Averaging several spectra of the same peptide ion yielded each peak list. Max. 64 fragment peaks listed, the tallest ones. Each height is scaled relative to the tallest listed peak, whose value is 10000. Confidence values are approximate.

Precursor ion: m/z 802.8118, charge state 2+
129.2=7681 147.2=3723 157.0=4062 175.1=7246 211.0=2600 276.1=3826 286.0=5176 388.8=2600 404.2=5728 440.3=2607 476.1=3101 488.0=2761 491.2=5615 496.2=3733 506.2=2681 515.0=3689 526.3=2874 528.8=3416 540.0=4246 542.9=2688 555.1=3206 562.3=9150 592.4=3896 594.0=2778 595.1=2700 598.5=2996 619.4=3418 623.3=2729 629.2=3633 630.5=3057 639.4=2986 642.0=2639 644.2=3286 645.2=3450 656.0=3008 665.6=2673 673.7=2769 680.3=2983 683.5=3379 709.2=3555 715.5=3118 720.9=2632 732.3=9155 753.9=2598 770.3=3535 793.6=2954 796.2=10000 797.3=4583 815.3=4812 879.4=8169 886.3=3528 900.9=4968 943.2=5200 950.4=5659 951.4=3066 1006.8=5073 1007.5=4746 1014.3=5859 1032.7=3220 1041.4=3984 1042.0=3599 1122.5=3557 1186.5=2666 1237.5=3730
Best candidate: SSEDGDAM(ox)SM(ox)ASGATR
Confidence: 0.99
Formula: C58H97N19O30S2 | Share of listed intensity explained: 34% | Bond coverage: 9 of 15 | Order not fixed by the main ion series: S1-D4, G13-R16
Fragment ions: 147.2 a2, 157.0 b2-H2O or y1-H2O, 175.1 y1 or b2, 276.1 a3 or y2, 286.0 b3-H2O, 404.2 y4, 476.1 b5, 491.2 y5, 562.3 y6, 594.0 y12++, 644.2 b7-H2O, 709.2 y7, 793.6 prec-H2O++, 796.2 y8, 797.3 y8 iso1, 943.2 y9, 1014.3 y10, 1186.5 y12

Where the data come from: The biological source of the sample is Zea mays. Dissociation method: HCD. Expect fragment mass errors of up to 0.5 m/z.